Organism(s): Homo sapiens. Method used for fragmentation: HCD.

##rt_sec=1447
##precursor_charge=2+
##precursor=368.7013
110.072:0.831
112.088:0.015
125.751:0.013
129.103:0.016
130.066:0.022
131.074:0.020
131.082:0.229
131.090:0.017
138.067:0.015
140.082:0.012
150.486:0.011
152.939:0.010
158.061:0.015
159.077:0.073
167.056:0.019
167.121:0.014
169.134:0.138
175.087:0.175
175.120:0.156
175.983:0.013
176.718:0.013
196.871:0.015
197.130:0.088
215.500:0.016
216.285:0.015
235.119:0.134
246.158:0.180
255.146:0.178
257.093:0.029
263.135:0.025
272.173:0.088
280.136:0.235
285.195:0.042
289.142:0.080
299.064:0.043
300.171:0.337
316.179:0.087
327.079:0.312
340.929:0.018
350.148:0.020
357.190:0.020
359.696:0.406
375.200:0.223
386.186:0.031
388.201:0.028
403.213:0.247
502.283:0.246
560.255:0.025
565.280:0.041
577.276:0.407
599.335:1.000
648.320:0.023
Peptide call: HPVMPR
Probability correct: 98%
Modifications: none
Chemical formula: C32H53N11O7S
Calculated mass: 735.3850 Da
Precursor error: +4.1 ppm
Matched intensity: 62%
Bonds covered: 5 of 5
Neutral mass: 735.388 Da
Peak annotations: immonium H = 110.072; immonium R-NH3 = 112.088; int PV-CO = 169.134; y(1)+ = 175.120; int PV = 197.130; b(2)+ = 235.119; y(2)-NH3+ = 255.146; y(2)+ = 272.173; y(5)++ = 300.171; b(3)-H2O+ = 316.179; prec-H2O++ = 359.696; y(3)-NH3+ = 386.186; y(3)+ = 403.213; y(4)+ = 502.283; y(5)+ = 599.335